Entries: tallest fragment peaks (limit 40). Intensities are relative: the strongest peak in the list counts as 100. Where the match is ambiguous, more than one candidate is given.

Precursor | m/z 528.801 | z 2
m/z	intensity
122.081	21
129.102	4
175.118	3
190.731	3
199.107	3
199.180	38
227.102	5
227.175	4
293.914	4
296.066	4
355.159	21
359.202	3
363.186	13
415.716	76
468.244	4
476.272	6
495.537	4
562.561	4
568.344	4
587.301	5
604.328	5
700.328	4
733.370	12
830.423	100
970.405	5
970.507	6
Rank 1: IIPEQISEK (confidence 0.99)
PTMs: none | Calculated mass: 1055.5863 Da | Bonds covered: 5 of 8 | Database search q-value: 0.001 | Protein match: UDP-N-acetylglucosamine diphosphorylase (SS50377_18700, V6LMC0) | Location: 39-47 | Species: Spironucleus salmonicida | Neutral mass: 1055.587 Da | Order not shown by the fragments: S7-K9
Fragment ions: {"y3": 363.186, "y4": 476.272, "y5": 604.328, "y6": 733.370, "y7": 830.423, "y7^2+": 415.716, "b2": 227.175, "y1-H2O": 129.102, "y5-NH3": 587.301, "a2": 199.180, "int(PE-CO)": 199.107, "int(PE)": 227.102, "int(PEQ)": 355.159, "int(IPEQ)": 468.244}

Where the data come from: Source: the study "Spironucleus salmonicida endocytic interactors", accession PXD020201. Sample: Spironucleus salmonicida. Sample conditions: extract: native anti-HA co-immunoprecipitation eluate. Digestion enzyme: trypsin. MS instrument: Orbitrap Fusion Lumos.